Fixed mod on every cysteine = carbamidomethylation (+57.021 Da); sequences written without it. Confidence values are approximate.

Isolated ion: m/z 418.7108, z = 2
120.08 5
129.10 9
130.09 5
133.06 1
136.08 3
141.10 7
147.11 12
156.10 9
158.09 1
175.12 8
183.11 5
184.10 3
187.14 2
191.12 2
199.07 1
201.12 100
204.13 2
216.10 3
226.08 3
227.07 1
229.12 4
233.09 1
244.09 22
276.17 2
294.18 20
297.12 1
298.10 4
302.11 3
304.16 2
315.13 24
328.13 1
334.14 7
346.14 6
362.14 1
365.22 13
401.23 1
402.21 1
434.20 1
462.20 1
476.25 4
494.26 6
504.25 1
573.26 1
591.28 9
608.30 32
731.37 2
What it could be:
1. DINEAFK - 99%
PTMs: none | Error: -0.6 ppm | Matched intensity: 78% | Observed mass: 835.407 Da | Residues the ladder does not order: D1-I2
Explained peaks:
201.12	a2
608.30	y5
315.13	internal-NEA
244.09	internal-NE
294.18	y2
365.22	y3
147.11	y1
591.28	y5-NH3
129.10	y1-H2O
494.26	y4
120.08	immonium F
130.09	y1-NH3
476.25	y4-H2O
229.12	b2
216.10	internal-NE-CO
226.08	internal-NE-H2O
276.17	y2-H2O
297.12	internal-NEA-H2O
462.20	internal-NEAF

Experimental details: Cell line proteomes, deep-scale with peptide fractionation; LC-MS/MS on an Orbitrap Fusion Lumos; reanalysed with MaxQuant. Proteins were proteolysed with trypsin. Recorded on Orbitrap Fusion Lumos.